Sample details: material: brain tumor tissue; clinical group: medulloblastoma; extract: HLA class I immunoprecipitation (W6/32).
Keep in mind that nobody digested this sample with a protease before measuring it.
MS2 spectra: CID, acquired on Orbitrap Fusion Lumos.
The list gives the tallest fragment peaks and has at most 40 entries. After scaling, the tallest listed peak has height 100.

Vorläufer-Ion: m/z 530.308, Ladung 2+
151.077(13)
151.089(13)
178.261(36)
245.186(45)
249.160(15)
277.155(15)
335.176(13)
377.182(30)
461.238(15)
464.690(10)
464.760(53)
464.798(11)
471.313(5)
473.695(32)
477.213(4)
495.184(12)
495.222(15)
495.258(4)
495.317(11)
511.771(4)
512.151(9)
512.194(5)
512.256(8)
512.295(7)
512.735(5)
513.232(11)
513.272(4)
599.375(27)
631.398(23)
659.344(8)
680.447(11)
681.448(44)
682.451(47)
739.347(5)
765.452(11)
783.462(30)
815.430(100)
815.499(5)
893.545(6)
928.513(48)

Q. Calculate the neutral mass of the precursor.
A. That works out to 1058.601 Da: (m/z − 1.00728) × 2.

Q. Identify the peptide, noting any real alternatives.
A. IYPSPTGVLI
Chance of being right: 0.99
Runners-up: nothing close

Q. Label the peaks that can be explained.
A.
815.430,b8
928.513,b9
245.186,y2
783.462,y8
599.375,y6
461.238,b4
277.155,b2
249.160,a2
765.452,y8-H2O
659.344,b6

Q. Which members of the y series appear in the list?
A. y2, y6 and y8.

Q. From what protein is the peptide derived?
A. Pre-mRNA-processing-splicing factor 8 (PRPF8, Q6P2Q9), residues 1694 to 1703.

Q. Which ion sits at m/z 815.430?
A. m/z 815.430, ion b8, the first 8 residues (IYPSPTGV), charge 1+.